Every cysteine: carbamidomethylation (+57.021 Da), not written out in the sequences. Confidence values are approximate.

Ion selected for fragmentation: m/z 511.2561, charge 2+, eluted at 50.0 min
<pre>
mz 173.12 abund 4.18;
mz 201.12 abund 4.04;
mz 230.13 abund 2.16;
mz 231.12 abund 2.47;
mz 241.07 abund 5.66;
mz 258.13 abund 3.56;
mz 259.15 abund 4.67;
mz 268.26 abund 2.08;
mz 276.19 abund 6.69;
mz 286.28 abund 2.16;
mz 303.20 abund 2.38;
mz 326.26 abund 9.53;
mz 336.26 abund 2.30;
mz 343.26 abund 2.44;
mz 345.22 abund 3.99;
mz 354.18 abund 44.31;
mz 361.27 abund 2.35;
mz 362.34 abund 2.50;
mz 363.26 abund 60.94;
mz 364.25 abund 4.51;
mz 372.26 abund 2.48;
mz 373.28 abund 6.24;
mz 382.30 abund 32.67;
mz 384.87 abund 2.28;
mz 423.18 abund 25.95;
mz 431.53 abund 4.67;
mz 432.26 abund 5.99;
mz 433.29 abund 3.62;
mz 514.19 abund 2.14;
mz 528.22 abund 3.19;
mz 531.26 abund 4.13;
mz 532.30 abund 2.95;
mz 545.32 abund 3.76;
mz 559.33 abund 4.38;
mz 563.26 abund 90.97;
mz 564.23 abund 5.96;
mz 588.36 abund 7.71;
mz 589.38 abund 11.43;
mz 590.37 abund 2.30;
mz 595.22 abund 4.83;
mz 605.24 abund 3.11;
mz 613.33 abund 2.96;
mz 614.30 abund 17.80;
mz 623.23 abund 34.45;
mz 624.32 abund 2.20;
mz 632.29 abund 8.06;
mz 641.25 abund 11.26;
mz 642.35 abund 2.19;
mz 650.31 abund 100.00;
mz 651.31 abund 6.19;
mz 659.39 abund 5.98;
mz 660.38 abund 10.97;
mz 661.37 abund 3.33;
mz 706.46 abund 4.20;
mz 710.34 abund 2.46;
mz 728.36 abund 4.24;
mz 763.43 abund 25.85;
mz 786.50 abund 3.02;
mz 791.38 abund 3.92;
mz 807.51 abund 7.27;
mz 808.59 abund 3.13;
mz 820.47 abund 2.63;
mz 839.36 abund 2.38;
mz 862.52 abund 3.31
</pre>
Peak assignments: 276.19 is y2 +EK, 363.26 is y3 +S, 563.26 is y5 +SI, 650.31 is y6 +S, 763.43 is y7 +L, 382.30 is y7++, 372.26 is b3 +EEL, 659.39 is b6 +SSI, 345.22 is y3-H2O, 545.32 is y5-H2O, 632.29 is y6-H2O, 241.07 is b2-H2O, 354.18 is b3-H2O, 528.22 is b5-H2O, 641.25 is b6-H2O, 728.36 is b7-H2O, 231.12 is a2, 364.25 is y3 13C, 564.23 is y5 13C, 642.35 is b6-H2O 13C, 651.31 is y6 13C
Top hit: EELSSISEK
Posterior probability: 99%
Lower-ranked matches: none in contention
Theoretical neutral mass: 1020.4975 Da
Precursor mass error: +0.1 ppm
Cleavages seen: 5 of 8
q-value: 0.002
Taxon: Bdellovibrio bacteriovorus
Neutral mass: 1020.498 Da
Order taken from the database: S5-I6, E8-K9

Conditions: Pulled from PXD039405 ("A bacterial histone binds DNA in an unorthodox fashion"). Experimental condition: organism: Bdellovibrio bacteriovorus; material: cells; extract: sucrose gradient top fraction (soluble cytosolic proteins); method: LTQ Orbitrap Velos, CID, 120 min stepped gradient. The proteins underwent trypsin digestion. Which fragmentation method? CID. Fragment masses are of low resolution, good to about 0.5 m/z.